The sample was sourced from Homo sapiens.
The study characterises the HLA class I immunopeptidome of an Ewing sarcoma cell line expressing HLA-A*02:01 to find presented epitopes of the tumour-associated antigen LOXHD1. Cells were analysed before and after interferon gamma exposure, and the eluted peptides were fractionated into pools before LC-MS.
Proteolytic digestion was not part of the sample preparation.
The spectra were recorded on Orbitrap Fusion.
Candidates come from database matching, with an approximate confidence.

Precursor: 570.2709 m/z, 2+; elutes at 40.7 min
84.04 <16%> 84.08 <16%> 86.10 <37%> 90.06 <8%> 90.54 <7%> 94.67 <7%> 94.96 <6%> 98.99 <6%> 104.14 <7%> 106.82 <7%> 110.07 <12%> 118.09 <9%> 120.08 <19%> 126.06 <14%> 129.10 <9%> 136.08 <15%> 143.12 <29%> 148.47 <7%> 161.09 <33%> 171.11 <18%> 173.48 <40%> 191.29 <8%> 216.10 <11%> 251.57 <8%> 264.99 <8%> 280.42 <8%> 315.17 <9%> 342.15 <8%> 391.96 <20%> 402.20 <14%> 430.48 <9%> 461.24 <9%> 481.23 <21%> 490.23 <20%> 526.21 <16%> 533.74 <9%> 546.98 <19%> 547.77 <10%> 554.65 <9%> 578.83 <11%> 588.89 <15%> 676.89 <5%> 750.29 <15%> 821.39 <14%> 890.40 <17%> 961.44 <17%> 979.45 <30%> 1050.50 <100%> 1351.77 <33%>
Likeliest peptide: GLSGSYGAQSAAA [near certain]
Elemental formula: C47H74N14O19
Precursor error: +1.6 ppm
Intensity explained: 46%
Cleavages seen: 6 of 12
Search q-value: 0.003
Protein match: RNA-binding protein 14 (RBM14, Q96PK6)
Location: 481-493
Order taken from the database: G1-L2, S3-G4, Y6-Q9, S10-A11
Peak identities: 90.06 = y1+ | 161.09 = y2+ | 171.11 = b2+ | 315.17 = b4+ | 402.20 = b5+ | 821.39 = b9+ | 979.45 = b11+ | 1050.50 = b12+ | 890.40 = b10-H2O+ | 961.44 = b11-H2O+ | 143.12 = a2+ | 216.10 = internal-QS | 84.04 = Q-NH3 immonium | 86.10 = L/I immonium | 136.08 = Y immonium